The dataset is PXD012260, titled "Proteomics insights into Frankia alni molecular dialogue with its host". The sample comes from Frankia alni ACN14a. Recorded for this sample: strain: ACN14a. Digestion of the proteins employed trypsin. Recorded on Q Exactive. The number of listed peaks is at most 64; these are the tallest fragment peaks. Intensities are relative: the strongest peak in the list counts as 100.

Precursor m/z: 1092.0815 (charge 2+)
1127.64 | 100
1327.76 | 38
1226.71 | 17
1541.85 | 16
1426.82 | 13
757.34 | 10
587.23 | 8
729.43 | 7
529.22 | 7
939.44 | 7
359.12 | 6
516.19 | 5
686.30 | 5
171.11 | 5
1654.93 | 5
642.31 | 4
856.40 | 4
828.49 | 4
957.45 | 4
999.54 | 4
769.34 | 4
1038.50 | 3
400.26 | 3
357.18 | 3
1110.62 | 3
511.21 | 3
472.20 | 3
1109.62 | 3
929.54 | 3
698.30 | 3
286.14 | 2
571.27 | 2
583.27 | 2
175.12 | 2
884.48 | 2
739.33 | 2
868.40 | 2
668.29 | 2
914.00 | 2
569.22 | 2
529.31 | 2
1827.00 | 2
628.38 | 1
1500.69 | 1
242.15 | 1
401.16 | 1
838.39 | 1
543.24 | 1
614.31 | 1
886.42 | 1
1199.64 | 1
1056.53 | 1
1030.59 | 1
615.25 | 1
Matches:
1. AVADGDLDVTVPTTVTVERPK 0.99
Elemental formula: C94H159N25O34 | Error: +0.1 ppm | Explained intensity: 84% | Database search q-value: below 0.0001 | Protein: Arginine--tRNA ligase (argS, Q0RD93) | Residues: 17-37 | Neutral mass: 2182.148 Da
Assigned peaks:
171.11 → b2
242.15 → b3
286.14 → internal VAD
357.18 → b4
359.12 → internal ADGD
400.26 → y3
401.16 → internal DGDL
511.21 → b6-H2O
529.22 → b6
529.31 → y4
614.31 → a7
628.38 → y5
642.31 → b7
729.43 → y6
739.33 → b8-H2O
757.34 → b8
828.49 → y7
838.39 → b9-H2O
856.40 → b9
914.00 → y17^2+
929.54 → y8
939.44 → b10-H2O
957.45 → b10
1030.59 → y9
1038.50 → b11-H2O
1056.53 → b11
1109.62 → y10-H2O
1110.62 → y10-NH3
1127.64 → y10
1226.71 → y11
1327.76 → y12
1426.82 → y13
1541.85 → y14
1654.93 → y15
1827.00 → y17